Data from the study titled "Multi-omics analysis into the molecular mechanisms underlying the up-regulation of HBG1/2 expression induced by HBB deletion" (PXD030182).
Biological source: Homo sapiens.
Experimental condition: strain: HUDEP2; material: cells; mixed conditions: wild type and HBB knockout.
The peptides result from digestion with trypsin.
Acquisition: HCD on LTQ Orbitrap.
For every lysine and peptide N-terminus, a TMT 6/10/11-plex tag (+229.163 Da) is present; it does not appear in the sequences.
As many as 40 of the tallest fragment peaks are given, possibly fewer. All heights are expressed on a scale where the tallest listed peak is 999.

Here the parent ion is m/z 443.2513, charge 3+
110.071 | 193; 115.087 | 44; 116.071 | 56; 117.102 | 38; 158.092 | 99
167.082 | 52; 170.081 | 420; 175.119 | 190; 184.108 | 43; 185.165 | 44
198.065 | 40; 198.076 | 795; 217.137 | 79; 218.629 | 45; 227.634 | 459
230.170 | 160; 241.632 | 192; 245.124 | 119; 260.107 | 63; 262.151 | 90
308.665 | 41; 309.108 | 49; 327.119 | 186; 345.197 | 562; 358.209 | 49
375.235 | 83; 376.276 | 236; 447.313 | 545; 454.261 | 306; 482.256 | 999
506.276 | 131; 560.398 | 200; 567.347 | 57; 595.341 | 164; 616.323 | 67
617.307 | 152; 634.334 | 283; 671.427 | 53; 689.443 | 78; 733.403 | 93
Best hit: DHLVQMLSR
Reliability: 0.99
Mods: only the fixed ones
Formula: C54[13C]4H99N16[15N]O16S
Theoretical neutral mass: 1326.7281 Da
Precursor mass error: +3.0 ppm
Explained intensity: 54%
Bonds covered: 8 of 8
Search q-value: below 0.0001
From protein: NLR family member X1 (NLRX1, Q86UT6)
Residues: 348-356
Precursor neutral mass: 1326.732 Da
Residues whose order the peaks leave open: none
Peak identities: 110.071 imm H, 158.092 y1-NH3, 175.119 y1, 230.170 tag ion, 241.632 b2++, 245.124 y2-NH3, 260.107 int QM, 262.151 y2, 308.665 y5-H2O++, 345.197 b1, 358.209 y3-NH3, 375.235 y3, 454.261 a2, 482.256 b2, 506.276 y4, 567.347 a3, 595.341 b3, 616.323 y5-H2O, 617.307 y5-NH3, 634.334 y5, 733.403 y6